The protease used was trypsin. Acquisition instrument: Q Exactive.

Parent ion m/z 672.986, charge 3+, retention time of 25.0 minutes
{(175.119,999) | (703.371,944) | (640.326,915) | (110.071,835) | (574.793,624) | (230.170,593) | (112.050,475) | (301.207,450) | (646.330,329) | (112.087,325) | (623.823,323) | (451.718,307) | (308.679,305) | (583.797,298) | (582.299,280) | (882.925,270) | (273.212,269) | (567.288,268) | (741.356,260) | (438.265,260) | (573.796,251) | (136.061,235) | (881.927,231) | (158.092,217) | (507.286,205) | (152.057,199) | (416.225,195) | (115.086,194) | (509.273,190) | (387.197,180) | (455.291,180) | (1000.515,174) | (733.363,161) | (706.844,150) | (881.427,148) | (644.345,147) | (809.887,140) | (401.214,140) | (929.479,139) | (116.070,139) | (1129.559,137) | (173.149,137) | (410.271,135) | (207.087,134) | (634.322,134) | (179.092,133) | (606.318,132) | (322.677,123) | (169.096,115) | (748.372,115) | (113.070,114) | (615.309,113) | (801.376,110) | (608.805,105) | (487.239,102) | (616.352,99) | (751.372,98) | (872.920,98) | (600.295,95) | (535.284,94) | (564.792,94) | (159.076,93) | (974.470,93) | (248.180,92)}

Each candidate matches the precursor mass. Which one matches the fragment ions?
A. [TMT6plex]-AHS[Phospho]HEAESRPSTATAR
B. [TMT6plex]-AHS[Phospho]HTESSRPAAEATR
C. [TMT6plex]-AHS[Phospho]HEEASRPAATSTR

C fits best.

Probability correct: 99%
Peaks accounted for: H immonium at 110.071 | R-NH3 immonium at 112.087 | y1-NH3 at 158.092 | int. AS at 159.076 | int. PA at 169.096 | y1 at 175.119 | cleaved tag at 230.170 | a1 at 273.212 | b1 at 301.207 | b4-H3PO4++ at 322.677 | b5-H3PO4++ at 387.197 | a2 at 410.271 | b2 at 438.265 | b6-H3PO4++ at 451.718 | b7-H3PO4++ at 487.239 | b3-H3PO4 at 507.286 | y10++ at 509.273 | y5 at 535.284 | y11-H2O++ at 564.792 | y11++ at 573.796 | y6 at 606.318 | b9-H3PO4++ at 608.805 | parent-H3PO4+++ at 640.326 | b4-H3PO4 at 644.345 | y7 at 703.371 | y13++ at 706.844 | y14-H3PO4++ at 741.356 | y15-H3PO4++ at 809.887 | y9-NH3 at 929.479 | y10-NH3 at 1000.515 | y11-NH3 at 1129.559